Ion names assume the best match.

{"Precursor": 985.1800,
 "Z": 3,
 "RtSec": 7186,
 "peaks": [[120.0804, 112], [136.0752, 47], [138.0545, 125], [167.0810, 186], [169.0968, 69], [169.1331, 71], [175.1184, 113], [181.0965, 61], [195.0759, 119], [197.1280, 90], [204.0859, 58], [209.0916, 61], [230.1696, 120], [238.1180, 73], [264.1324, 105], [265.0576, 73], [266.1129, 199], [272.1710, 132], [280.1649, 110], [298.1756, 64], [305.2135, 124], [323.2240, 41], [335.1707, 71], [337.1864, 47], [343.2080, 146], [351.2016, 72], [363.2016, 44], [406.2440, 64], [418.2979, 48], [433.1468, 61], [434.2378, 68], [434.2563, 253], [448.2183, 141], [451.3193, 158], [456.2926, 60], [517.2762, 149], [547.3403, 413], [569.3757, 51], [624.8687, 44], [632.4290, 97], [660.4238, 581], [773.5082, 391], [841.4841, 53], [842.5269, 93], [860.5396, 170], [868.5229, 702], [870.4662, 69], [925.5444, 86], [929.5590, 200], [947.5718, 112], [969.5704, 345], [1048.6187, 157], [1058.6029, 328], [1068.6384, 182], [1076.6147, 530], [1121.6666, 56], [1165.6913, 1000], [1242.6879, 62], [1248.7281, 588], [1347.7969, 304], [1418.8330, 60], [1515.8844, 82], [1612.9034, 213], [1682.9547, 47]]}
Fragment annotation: y1 +R (175.1184); y2 +P (272.1710); y3 +A (343.2080); y4 +I (456.2926); y5 +L (569.3757); y8 +PTT (868.5229); y9 +T (969.5704); y10 +V (1068.6384); y11 +P (1165.6913); b1 +(tmtpro)-E (434.2563); b2 +L (547.3403); b3 +I (660.4238); b4 +L (773.5082); b5 +S (860.5396); b6 +S (947.5718); b7 +E (1076.6147); y12-98 (1248.7281); y12-98^2 (624.8687); y13-98 (1347.7969); y14-98 (1418.8330); y15-98 (1515.8844); b5-18 (842.5269); b6-18 (929.5590); b7-18 (1058.6029); b9-98 (1242.6879); a3 (632.4290); a7 (1048.6187); PA internal (169.0968); PV-28 internal (169.1331); PV internal (197.1280); PS(ph) internal (265.0576); PVT-18 internal (280.1649); PVT internal (298.1756); PS(ph)PA internal (433.1468); tag ion (305.2135)
Peptide call: (tmtpro)-ELILSSEPS(ph)PAVT(ph)PVTPTTLIAPR
Est. probability: 99%
Mods: a TMTpro tag on the N-terminus, phosphorylation on S9 and phosphorylation on T13
Calculated mass: 2952.5187 Da
Mass error: -0.2 ppm
Intensity explained: 74%
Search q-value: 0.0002
Protein: Sorting nexin-2 (Snx2, Q9CWK8)
Residues: 89-112
Observed mass: 2952.518 Da
Order not shown by the fragments: P8-T13, P17-T19

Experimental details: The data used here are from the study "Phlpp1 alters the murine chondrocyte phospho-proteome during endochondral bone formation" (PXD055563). Sample: Mus musculus. Sample conditions: material: chondrocytes; extract: phosphopeptide enriched (Fe-NTA); fraction: 08. Digested with trypsin. Instrument used: Orbitrap Fusion Lumos.